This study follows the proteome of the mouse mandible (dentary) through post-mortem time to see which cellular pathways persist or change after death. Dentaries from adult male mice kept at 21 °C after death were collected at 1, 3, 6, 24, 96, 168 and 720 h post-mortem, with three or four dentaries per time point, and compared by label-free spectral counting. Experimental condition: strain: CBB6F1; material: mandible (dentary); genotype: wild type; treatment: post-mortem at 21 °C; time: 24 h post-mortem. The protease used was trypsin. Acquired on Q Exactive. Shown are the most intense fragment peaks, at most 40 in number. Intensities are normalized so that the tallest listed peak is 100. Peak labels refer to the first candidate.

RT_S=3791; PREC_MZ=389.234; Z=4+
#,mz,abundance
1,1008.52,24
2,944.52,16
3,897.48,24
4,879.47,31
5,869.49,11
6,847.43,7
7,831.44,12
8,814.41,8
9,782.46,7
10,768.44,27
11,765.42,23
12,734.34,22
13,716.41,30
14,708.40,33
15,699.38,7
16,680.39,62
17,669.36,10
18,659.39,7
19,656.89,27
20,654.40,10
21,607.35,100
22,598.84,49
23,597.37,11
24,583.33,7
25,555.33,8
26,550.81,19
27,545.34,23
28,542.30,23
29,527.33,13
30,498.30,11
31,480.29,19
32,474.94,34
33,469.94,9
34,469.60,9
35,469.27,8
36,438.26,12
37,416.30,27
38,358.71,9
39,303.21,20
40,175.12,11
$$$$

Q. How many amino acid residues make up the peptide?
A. It has 13 residues.

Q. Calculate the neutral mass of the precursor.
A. It is 1552.907 Da, since (m/z − 1.00728) × 4 gives that value.

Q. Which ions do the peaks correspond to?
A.
y1 175.12
y2 303.21
y3 416.30
y4 545.34
y5 659.39
y6 716.41
y6++ 358.71
y7 831.44
y8 944.52
y9++ 550.81
y10++ 607.35
y11++ 656.89
y11+++ 438.26
y4-H2O 527.33
y6-NH3 699.38
y7-NH3 814.41
y9-NH3++ 542.30
y10-NH3++ 598.84
internal LRLD 498.30

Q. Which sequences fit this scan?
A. LQVLRLDGNEIKR
Assignment confidence: very high, 99%

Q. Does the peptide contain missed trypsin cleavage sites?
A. After R5 and K12; 2 in total.

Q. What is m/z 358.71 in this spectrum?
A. Peak at m/z 358.71, assigned y6++: the last 6 residues (GNEIKR), charge 2+.

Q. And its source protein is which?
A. Fibromodulin (Fmod, P50608), residues 345 to 357.

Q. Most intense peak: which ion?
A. The peak at m/z 607.35 is y10++: the last 10 residues (LRLDGNEIKR), charge 2+.